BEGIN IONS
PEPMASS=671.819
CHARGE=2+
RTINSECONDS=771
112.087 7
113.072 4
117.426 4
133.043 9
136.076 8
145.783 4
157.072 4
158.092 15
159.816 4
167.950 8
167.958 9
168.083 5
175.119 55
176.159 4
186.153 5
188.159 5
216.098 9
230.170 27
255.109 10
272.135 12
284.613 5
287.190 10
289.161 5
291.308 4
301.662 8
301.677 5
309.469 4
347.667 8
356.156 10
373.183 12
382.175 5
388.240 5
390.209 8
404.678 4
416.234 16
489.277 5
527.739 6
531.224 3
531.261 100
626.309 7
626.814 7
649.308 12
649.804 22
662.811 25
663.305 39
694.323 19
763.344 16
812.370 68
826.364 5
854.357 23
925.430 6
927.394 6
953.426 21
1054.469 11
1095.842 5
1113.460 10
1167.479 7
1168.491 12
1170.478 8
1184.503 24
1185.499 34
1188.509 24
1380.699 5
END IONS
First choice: [+229.1629]-GEDYC[+57.0215]VTNR
Confidence in the match: very high, 99%
Chemical formula: C52[13C]4H88N15[15N]O20S; Theoretical neutral mass: 1341.6186 Da; Matched intensity: 64%; Bonds covered: 8 of 8; Organism: Oceanidesulfovibrio marinus; Precursor neutral mass: 1341.623 Da
Peak labels:
m/z 112.09: Imm-R-NH3
m/z 133.04: Imm-C(cam)
m/z 136.08: Imm-Y
m/z 158.09: y1-NH3
m/z 175.12: y1
m/z 216.10: int. TN
m/z 230.17: tag ion
m/z 272.14: y2-NH3
m/z 287.19: b1
m/z 289.16: y2
m/z 373.18: y3-NH3
m/z 388.24: a2
m/z 390.21: y3
m/z 416.23: b2
m/z 489.28: y4
m/z 531.26: b3
m/z 649.31: y5
m/z 662.81: parent-H2O^2
m/z 663.31: parent-NH3^2
m/z 694.32: b4
m/z 812.37: y6
m/z 826.36: a5
m/z 854.36: b5
m/z 925.43: a6
m/z 927.39: y7
m/z 953.43: b6
m/z 1054.47: b7

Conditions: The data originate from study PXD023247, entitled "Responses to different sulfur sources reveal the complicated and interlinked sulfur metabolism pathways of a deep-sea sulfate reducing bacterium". Sample species: Oceanidesulfovibrio marinus. Conditions of this sample: run type: fraction series; strain: CS1; material: cells. The digest was prepared with trypsin. Fragmentation was carried out by HCD, with Q Exactive Plus as the instrument.